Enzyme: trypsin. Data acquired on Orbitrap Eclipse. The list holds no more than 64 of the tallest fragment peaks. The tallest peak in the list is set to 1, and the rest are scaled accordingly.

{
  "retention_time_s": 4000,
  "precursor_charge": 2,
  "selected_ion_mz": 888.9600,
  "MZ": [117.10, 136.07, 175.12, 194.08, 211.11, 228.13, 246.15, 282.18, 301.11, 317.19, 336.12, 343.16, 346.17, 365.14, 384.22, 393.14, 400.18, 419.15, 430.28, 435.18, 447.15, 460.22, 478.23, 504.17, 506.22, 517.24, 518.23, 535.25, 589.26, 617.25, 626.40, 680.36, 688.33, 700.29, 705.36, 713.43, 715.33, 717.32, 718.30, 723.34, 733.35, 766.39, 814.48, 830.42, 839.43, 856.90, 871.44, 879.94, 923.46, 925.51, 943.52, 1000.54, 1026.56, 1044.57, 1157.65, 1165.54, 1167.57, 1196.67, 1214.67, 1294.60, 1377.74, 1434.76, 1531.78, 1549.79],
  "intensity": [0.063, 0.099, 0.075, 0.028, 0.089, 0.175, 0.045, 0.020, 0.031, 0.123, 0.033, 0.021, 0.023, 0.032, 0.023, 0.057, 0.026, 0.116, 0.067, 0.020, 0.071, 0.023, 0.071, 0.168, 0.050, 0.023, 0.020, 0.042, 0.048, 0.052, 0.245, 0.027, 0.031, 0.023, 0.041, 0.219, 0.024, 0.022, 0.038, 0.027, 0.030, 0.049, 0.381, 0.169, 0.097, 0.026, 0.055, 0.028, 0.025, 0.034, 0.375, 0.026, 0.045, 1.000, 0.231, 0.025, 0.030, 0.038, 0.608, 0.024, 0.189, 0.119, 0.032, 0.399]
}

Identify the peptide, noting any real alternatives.
VQN(deam)GYGLTETSPVIAAR 99%

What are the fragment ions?
1044.57 (y10) | 1214.67 (y12) | 1549.79 (y15) | 814.48 (y8) | 943.52 (y9) | 626.40 (y6) | 1157.65 (y11) | 713.43 (y7) | 1377.74 (y13) | 228.13 (b2) | 830.42 (y16-H2O(2+)) | 317.19 (y3) | 1434.76 (y14) | 136.07 (imm(Y)) | 839.43 (y16(2+)) | 211.11 (b2-NH3) | 175.12 (y1) | 430.28 (y4) | 393.14 (internal N(deam)GYG) | 766.39 (y15-H2O(2+)) | 246.15 (y2) | 1026.56 (y10-H2O) | 705.36 (a7) | 1196.67 (y12-H2O) | 925.51 (y9-H2O) | 336.12 (internal N(deam)GY) | 301.11 (internal QN(deam)G) | 733.35 (b7) | 680.36 (y13-H2O(2+)) | 400.18 (b4) | 715.33 (b7-H2O) | 343.16 (b3)

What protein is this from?
Acyl-activating enzyme 16 (KIW84_071919, A0A9D4ZWQ7, Pisum sativum), residues 464 to 480.

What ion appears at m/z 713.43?
m/z 713.43 is labelled y7, which refers to the last 7 residues (SPVIAAR), charge 1+.

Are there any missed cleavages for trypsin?
Count: 0.

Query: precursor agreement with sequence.
Computed m/z 888.9600, giving 0.0 ppm error.